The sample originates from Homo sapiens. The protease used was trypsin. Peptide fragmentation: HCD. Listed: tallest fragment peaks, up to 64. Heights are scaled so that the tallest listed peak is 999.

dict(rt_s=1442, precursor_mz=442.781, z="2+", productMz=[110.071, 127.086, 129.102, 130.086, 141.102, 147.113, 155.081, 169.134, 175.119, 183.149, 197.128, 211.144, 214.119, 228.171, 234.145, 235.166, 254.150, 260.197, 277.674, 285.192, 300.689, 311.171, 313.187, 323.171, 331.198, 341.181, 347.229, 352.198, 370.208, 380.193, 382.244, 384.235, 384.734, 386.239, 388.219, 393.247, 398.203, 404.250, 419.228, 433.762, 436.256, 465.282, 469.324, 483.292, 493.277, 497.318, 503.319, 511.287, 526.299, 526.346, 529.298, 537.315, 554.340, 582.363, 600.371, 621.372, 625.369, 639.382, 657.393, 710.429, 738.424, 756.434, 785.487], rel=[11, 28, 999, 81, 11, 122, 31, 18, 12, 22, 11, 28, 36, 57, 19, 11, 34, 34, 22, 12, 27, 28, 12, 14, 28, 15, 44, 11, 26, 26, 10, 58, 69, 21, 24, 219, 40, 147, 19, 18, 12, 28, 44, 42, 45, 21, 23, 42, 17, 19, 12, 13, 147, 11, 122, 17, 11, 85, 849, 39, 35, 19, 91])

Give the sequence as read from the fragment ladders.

From precursor m/z 442.781 and charge 2+, the neutral mass comes to 883.547 Da.

Beginning at water plus a proton (19.018), read the y ions from the C-terminus:
y1 147.113: +128.095 = K
y2 260.197: +113.084 = L/I
y3 347.229: +87.032 = S
y4 404.250: +57.021 = G
y5 503.319: +99.069 = V
y6 600.371: +97.052 = P
y7 657.393: +57.022 = G
y8 785.487: +128.094 = K
From the last y ion to the whole peptide (MH+): 99.07 = V

From the N-terminus, the b series, with one proton (1.007) as its origin:
b2 228.171: +227.164 = a gap (could be K + V, in either order)
b3 285.192: +57.021 = G
b4 382.244: +97.052 = P
b ion 625.369: +243.125 = a gap (could be D + K, or R + S, in either order)
What remains between the final b ion and the whole peptide (MH+, less water)? 241.18 = a gap (could be K + L/I, in either order)

The matched peptide reads VKGPVGSLK and has a calculated mass of 883.549 Da. The masses do not tell L from I, so that choice is not read from the ladders.

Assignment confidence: very high, 99%
Matched peaks: 129.102 is y1-H2O | 657.393 is y7 | 393.247 is y8 2+ | 404.250 is y4 | 600.371 is y6 | 147.113 is y1 | 785.487 is y8 | 639.382 is y7-H2O | 130.086 is y1-NH3 | 384.734 is y8-NH3 2+ | 228.171 is b2 | 347.229 is y3 | 260.197 is y2 | 254.150 is internal GPV | 155.081 is internal GP | 311.171 is internal GPVG | 211.144 is b2-NH3 | 127.086 is internal GP-CO | 300.689 is y6 2+ | 503.319 is y5 | 386.239 is y4-H2O | 169.134 is internal PV-CO | 341.181 is internal PVGS | 313.187 is b7 2+ | 285.192 is b3 | 197.128 is internal PV | 582.363 is y6-H2O | 625.369 is b7 | 382.244 is b4